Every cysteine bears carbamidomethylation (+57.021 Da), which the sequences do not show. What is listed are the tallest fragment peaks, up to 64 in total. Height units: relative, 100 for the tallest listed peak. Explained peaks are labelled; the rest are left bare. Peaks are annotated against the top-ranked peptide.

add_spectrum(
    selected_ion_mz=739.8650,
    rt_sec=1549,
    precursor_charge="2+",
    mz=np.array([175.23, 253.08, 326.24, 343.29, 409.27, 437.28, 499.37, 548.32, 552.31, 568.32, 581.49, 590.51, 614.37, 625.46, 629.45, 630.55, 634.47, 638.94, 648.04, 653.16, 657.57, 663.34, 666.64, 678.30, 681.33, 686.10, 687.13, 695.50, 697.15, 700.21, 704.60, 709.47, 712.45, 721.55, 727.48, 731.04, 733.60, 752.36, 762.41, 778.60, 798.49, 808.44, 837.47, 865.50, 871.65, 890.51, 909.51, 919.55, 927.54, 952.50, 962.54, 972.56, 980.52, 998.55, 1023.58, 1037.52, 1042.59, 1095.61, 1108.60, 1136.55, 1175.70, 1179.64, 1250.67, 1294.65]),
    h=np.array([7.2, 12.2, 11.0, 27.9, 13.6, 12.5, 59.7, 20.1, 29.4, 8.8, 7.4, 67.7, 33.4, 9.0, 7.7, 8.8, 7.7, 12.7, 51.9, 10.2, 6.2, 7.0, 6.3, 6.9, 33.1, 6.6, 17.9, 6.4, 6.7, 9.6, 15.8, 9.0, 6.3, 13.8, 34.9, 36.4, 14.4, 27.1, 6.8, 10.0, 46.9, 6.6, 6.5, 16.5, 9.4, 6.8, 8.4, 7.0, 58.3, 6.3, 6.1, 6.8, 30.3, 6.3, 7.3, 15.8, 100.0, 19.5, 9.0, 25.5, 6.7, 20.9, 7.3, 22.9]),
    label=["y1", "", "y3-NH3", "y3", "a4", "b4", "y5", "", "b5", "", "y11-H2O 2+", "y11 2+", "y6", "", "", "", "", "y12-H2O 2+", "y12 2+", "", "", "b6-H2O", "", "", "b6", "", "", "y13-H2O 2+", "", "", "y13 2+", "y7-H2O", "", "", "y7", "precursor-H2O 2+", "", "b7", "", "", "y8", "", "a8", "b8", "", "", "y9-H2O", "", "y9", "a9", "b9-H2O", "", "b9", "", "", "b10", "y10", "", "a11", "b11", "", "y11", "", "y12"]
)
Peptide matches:
1. ALDHDEAIDGVPAR, probability 99%
Calculated mass: 1477.7161 Da
Share of listed intensity explained: 76%
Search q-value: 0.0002
Observed mass: 1477.715 Da
Stretches of unproven order: P12-A13

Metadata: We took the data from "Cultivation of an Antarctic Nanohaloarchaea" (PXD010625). Conditions of this sample: run type: fraction series; organism: Candidatus Nanohaloarchaeum antarcticus with Halorubrum lacusprofundi (enrichment co-culture); material: cells (whole cell protein extract); extract: SDS-PAGE gel slice, in-gel trypsin digest; fraction: gel slice 52-95 kDa. The peptides come from proteins digested with trypsin. MS instrument: Orbitrap Fusion Lumos. Fragment masses are of low resolution, good to about 0.5 m/z.